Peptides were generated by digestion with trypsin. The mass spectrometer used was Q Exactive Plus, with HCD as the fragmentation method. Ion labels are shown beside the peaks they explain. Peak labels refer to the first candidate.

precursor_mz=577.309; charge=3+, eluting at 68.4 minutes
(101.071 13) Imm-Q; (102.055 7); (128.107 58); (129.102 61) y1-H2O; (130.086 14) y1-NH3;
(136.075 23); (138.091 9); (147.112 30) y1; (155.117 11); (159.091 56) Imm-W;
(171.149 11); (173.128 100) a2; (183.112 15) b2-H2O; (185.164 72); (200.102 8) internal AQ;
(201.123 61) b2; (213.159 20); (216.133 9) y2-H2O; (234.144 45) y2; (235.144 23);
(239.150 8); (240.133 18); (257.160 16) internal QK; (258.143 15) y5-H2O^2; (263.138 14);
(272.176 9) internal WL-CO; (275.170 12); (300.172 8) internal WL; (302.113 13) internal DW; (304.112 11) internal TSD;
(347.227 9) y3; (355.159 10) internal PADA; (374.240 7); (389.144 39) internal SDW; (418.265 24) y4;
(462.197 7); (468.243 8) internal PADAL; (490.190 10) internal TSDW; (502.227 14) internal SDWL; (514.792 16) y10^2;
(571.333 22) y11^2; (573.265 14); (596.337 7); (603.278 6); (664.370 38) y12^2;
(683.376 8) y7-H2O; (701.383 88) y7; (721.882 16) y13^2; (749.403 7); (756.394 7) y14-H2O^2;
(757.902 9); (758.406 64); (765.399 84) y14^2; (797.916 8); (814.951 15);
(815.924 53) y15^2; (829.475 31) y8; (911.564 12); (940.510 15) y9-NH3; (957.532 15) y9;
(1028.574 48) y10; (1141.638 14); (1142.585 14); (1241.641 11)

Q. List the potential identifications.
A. VTSDWLAQKPADALSK
Probability correct: 99%